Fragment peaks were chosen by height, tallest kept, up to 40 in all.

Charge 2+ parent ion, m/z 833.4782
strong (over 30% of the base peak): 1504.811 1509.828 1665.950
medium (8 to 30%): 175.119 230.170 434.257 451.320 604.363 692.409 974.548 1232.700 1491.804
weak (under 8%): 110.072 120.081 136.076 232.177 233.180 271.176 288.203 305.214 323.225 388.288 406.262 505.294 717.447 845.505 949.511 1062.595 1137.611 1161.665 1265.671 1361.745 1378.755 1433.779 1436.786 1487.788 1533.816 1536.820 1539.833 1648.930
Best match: [TMTpro]-EAVLQEYQILR
ID confidence: confident
Mass error: -0.2 ppm | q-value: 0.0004 | Protein: Obscurin-like (LOC103051459, A0A9F3QW12) | Residues: 1481-1491 | Taxon: Python bivittatus
Peak assignments:
  136.076 imm Y
  175.119 y(1)
  271.176 y(2)-NH3
  288.203 y(2)
  305.214 cleaved tag
  406.262 a(1)
  434.257 b(1)
  505.294 b(2)
  604.363 b(3)
  692.409 y(5)
  717.447 b(4)
  845.505 b(5)
  949.511 y(7)
  974.548 b(6)
  1062.595 y(8)
  1137.611 b(7)
  1161.665 y(9)
  1232.700 y(10)
  1265.671 b(8)
  1378.755 b(9)
  1665.950 precursor

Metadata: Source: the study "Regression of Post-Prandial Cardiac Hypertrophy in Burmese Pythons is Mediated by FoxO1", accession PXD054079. In terms of species, the sample is from Python bivittatus. Sample conditions: material: heart ventricle tissue; mixed: pooled feeding timepoints (TMT multiplex). Enzyme used for proteolysis: trypsin. Data were collected on Q Exactive HF-X. Peaks come from MaxQuant's processed lists, in which most multiply charged fragments are given as 1+.